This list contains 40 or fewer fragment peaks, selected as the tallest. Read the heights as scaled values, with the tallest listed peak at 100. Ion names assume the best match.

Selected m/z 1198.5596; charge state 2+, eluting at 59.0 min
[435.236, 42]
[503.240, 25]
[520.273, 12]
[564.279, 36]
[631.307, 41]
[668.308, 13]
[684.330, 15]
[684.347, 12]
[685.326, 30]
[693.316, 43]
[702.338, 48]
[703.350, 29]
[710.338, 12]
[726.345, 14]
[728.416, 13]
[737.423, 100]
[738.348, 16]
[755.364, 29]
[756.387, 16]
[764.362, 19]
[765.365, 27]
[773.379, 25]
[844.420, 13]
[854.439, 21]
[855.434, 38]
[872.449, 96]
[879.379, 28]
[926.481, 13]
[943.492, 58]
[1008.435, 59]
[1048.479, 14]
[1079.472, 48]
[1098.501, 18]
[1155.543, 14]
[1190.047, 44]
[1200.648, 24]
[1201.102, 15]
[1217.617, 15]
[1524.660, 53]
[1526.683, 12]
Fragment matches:
* 435.236 = y3
* 564.279 = y4
* 693.316 = y5
* 764.362 = y6
* 879.379 = y7
* 1008.435 = y8
* 1079.472 = y9
* 1524.660 = y13
* 1098.501 = y20^2
* 503.240 = b5
* 631.307 = b6
* 702.338 = b7
* 773.379 = b8
* 872.449 = b9
* 943.492 = b10
* 684.330 = b7-18
* 685.326 = b7-17
* 755.364 = b8-18
* 854.439 = b9-18
* 855.434 = b9-17
* 1190.047 = prec-17^2
Assignment: SLTNSQAAVAC[+57.0215]LTAEDAEEPYR [99%]
Mods: carbamidomethylation on C11
Precursor mass error: +3.5 ppm
Intensity explained: 68%
Bond coverage: 14 of 21
Residues whose order the peaks leave open: S1-L2, T3-S5, C11-T13, P20-R22

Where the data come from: The sample derives from Adineta vaga. Sample details: material: whole animal soluble protein extract. The digest was prepared with trypsin. Tandem mass spectra were obtained on timsTOF Pro.